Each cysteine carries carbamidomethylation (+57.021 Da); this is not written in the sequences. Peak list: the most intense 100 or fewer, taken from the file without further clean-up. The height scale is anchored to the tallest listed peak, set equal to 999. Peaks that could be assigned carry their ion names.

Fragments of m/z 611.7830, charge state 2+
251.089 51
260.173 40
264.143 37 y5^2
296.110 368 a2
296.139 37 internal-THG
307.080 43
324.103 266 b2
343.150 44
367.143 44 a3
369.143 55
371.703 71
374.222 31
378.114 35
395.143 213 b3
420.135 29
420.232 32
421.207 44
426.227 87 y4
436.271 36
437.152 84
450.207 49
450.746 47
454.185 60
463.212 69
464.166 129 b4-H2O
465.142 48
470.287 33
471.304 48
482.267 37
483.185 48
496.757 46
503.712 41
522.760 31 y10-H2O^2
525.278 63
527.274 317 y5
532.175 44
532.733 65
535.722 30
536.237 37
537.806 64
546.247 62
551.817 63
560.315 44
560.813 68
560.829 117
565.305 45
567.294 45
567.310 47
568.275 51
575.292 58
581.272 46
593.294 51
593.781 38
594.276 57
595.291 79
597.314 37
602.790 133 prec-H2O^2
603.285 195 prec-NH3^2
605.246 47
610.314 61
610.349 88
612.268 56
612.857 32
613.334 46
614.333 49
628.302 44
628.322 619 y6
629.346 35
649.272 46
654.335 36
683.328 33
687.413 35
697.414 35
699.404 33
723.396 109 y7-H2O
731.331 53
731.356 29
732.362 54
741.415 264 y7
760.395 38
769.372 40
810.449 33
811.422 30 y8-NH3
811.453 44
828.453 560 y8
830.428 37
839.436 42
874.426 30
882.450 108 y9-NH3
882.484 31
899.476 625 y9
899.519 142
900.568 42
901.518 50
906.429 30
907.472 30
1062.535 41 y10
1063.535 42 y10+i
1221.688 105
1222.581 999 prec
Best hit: CYASLTTHGGR [fairly confident]
Modified residues: only the fixed ones
Molecular formula: C50H79N17O17S
Monoisotopic mass: 1221.5561 Da
Mass error: -3.8 ppm
Explained intensity: 58%
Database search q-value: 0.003
Specificity: one end was not made by the enzyme
Order not fixed by the main ion series: H8-R11

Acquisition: The sample originates from Arabidopsis thaliana. Protease used: trypsin. Instrument and fragmentation method: timsTOF Pro, CID.